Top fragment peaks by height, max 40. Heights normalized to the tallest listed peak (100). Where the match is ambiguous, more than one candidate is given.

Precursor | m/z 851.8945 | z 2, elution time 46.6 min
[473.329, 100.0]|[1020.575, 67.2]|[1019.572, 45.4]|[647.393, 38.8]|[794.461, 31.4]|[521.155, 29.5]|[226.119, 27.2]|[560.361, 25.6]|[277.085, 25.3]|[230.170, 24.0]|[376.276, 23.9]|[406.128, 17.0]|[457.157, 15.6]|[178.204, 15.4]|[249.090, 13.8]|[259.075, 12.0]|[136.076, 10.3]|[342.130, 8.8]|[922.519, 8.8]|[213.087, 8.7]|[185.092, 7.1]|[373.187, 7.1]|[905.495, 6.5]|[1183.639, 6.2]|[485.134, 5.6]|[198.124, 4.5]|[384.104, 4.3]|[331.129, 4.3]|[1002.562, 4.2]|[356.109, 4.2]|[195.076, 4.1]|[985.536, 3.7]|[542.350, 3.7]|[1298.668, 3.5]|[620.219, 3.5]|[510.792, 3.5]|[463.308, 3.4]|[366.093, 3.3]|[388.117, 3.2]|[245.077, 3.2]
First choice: M(+15.99)EEDYPQFSSPK(+229.16) (99%)
Elemental formula: C72[13C]4H112N15[15N]O26S
Mass error: -0.8 ppm
Matched intensity: 79%
Bonds covered: 10 of 11
Protein: Alpha-2-antiplasmin (Serpinf2, Q61247)
Observed mass: 1701.774 Da
Order not shown by the fragments: M1-E2
What each peak is:
[473.329, 100.0] [y2]|[1020.575, 67.2] [unassigned]|[1019.572, 45.4] [y7]|[647.393, 38.8] [y4]|[794.461, 31.4] [y5]|[521.155, 29.5] [b4]|[226.119, 27.2] [int. PQ]|[560.361, 25.6] [y3]|[277.085, 25.3] [b2]|[230.170, 24.0] [cleaved tag]|[376.276, 23.9] [y1]|[406.128, 17.0] [b3]|[457.157, 15.6] [b4-CH4SO]|[178.204, 15.4] [unassigned]|[249.090, 13.8] [a2]|[259.075, 12.0] [b2-H2O]|[136.076, 10.3] [imm(Y)]|[342.130, 8.8] [b3-CH4SO]|[922.519, 8.8] [y6]|[213.087, 8.7] [b2-CH4SO]|[185.092, 7.1] [int. SP]|[373.187, 7.1] [int. PQF]|[905.495, 6.5] [y6-NH3]|[1183.639, 6.2] [unassigned]|[485.134, 5.6] [unassigned]|[198.124, 4.5] [int. PQ-CO]|[384.104, 4.3] [unassigned]|[331.129, 4.3] [unassigned]|[1002.562, 4.2] [unassigned]|[356.109, 4.2] [unassigned]|[195.076, 4.1] [unassigned]|[985.536, 3.7] [unassigned]|[542.350, 3.7] [y3-H2O]|[1298.668, 3.5] [unassigned]|[620.219, 3.5] [b5-CH4SO]|[510.792, 3.5] [unassigned]|[463.308, 3.4] [unassigned]|[366.093, 3.3] [unassigned]|[388.117, 3.2] [b3-H2O]|[245.077, 3.2] [int. ED]

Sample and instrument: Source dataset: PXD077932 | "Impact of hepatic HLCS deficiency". Sample: Mus musculus. Sample conditions: run type: fraction series; material: liver; genotype: Hlcs floxed; time: 24 h fasted; tmt mix: eGFP-injected control and iCre-injected Hlcs liver knockout; fraction: 10. Enzyme used for proteolysis: trypsin. MS/MS on Orbitrap Fusion Lumos, fragmentation by HCD.